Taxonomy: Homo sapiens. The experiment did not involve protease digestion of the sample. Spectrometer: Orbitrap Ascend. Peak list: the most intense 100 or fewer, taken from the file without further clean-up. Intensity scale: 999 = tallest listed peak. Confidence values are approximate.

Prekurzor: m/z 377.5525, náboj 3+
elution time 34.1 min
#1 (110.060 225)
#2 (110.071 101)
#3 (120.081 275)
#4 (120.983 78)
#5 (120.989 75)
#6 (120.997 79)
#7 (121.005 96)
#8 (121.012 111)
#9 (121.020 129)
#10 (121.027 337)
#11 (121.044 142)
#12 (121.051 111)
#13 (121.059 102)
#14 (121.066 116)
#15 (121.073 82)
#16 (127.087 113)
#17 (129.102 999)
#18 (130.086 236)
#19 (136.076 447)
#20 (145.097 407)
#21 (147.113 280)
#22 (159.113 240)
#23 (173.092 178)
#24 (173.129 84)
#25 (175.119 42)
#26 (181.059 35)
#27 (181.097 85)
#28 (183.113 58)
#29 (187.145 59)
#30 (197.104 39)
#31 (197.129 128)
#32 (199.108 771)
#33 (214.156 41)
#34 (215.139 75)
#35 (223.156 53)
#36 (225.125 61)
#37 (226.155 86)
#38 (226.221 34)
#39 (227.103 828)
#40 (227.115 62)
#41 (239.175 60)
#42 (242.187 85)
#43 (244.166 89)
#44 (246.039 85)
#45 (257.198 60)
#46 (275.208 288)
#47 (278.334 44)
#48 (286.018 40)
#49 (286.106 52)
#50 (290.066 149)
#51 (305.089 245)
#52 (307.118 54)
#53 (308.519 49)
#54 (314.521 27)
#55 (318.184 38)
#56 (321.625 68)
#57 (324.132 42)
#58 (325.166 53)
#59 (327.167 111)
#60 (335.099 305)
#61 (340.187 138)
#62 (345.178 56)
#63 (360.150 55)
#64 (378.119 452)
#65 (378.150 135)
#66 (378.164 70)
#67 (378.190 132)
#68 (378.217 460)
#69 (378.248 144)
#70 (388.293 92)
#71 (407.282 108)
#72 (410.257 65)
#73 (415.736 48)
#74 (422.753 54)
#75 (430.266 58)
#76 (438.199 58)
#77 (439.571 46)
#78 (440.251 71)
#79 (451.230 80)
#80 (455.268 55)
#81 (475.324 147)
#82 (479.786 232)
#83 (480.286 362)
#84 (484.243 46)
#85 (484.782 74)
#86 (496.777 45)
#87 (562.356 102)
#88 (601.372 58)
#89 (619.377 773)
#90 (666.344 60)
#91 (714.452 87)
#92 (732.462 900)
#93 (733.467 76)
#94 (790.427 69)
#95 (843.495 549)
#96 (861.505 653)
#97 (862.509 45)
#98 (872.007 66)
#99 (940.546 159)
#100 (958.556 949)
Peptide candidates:
- ATPELGSSLKK (prob. 99%)
Modified residues: none; Monoisotopic mass: 1129.6343 Da; Precursor mass error: +1.2 ppm; Cleavages seen: 9 of 10; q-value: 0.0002; Protein match: WD repeat-containing protein 26 (WDR26, Q9H7D7); Residues: 106-116; Residues whose order the peaks leave open: A1-T2
Fragment annotation: 129.10 -> y1-H2O, 130.09 -> y1-NH3, 145.10 -> a2, 147.11 -> y1, 173.09 -> b2, 257.20 -> y2-H2O, 275.21 -> y2, 340.19 -> internal-PEL, 345.18 -> internal-LGSS, 388.29 -> y3, 475.32 -> y4, 479.79 -> y9++, 484.24 -> internal-PELGS, 562.36 -> y5, 601.37 -> y6-H2O, 619.38 -> y6, 714.45 -> y7-H2O, 732.46 -> y7, 733.47 -> y7 13C, 843.50 -> y8-H2O, 861.51 -> y8, 862.51 -> y8 13C, 940.55 -> y9-H2O, 958.56 -> y9